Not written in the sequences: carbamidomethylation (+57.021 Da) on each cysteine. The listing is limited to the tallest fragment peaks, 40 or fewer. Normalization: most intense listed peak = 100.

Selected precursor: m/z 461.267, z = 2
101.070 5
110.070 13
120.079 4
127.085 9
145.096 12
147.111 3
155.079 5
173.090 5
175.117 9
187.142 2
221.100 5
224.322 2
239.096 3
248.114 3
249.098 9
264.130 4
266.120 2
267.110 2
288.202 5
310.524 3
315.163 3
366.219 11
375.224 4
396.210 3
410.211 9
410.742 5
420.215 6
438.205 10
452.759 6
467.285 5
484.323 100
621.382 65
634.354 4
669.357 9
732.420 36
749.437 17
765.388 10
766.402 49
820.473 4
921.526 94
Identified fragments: 484.323 -> y4, 921.526 -> precursor, 621.382 -> y5, 732.420 -> y6-NH3, 749.437 -> y6, 110.070 -> imm H, 145.096 -> a2, 438.205 -> b4, 410.211 -> a4, 175.117 -> y1, 452.759 -> precursor-NH3 2+, 101.070 -> imm Q, 173.090 -> b2, 410.742 -> y7 2+, 155.079 -> b2-H2O, 288.202 -> y2, 820.473 -> y7, 375.224 -> y6 2+
Peptide candidates:
- TAQHPVLR (very strong)
Modifications: none
Formula: C40H68N14O11
Theoretical neutral mass: 920.5192 Da
Bond coverage: 6 of 7
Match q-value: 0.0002
Observed mass: 920.519 Da

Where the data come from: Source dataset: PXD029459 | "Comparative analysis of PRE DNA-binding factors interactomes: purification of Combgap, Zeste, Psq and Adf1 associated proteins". The sample derives from Drosophila melanogaster. Sample details: strain: S2 cells; material: nuclear extract; extract: immunoprecipitation eluate. Enzyme: trypsin. Acquisition was done on Orbitrap Fusion Lumos.